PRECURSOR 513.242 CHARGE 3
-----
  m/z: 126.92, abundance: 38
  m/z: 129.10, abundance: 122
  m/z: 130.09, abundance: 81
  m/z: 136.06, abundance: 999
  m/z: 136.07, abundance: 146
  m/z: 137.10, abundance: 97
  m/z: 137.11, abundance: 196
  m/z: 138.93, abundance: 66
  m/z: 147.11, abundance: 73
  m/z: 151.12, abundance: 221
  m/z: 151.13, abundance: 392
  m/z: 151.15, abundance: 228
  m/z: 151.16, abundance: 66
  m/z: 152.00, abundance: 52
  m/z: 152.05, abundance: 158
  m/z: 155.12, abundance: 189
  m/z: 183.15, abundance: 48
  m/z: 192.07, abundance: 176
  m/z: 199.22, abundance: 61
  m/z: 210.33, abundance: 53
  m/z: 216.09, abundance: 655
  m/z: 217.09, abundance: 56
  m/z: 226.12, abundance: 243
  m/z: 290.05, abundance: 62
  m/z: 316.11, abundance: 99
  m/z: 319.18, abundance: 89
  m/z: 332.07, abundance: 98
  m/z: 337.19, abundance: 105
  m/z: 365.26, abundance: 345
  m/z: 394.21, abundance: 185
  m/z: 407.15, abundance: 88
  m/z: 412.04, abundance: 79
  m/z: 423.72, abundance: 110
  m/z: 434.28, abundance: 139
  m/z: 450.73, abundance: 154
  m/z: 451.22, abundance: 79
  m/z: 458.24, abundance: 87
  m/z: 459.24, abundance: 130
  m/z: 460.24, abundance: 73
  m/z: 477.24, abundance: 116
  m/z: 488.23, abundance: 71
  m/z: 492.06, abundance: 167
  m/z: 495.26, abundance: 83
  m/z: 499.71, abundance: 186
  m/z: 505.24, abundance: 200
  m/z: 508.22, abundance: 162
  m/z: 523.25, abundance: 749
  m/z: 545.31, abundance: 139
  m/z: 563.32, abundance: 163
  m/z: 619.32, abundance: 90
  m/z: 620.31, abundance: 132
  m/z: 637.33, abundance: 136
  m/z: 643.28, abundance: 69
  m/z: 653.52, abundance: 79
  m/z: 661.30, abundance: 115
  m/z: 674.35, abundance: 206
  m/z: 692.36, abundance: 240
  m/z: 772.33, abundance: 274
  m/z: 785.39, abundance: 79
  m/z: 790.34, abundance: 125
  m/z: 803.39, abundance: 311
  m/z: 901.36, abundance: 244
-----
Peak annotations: 155.12 -> y1; 365.26 -> y3; 661.30 -> y5; 790.34 -> y6; 508.22 -> y8^2; 337.19 -> b3; 394.21 -> b4; 523.25 -> b5; 620.31 -> b6; 137.11 -> y1-H2O; 434.28 -> y4-H3PO4; 563.32 -> y5-H3PO4; 643.28 -> y5-H2O; 692.36 -> y6-H3PO4; 772.33 -> y6-H2O; 901.36 -> y7-NH3; 459.24 -> y8-H3PO4^2; 499.71 -> y8-NH3^2; 319.18 -> b3-H2O; 505.24 -> b5-H2O; 495.26 -> a5; 316.11 -> internal EGE
First choice: K(+8.01)AEGEPQEES(+79.97)PLK(+8.01) [0.99]
Formula: C49[13C]12H101N12[15N]4O27P; Theoretical neutral mass: 1536.7044 Da; Matched intensity: 40%; Backbone bonds with an ion: 8 of 12; Order taken from the database: K1-E3, E9-S10, P11-L12

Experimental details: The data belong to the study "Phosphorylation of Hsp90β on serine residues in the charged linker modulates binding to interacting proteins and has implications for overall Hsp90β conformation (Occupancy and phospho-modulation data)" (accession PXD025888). Sample origin: Homo sapiens. The mass spectrometer was Orbitrap Fusion.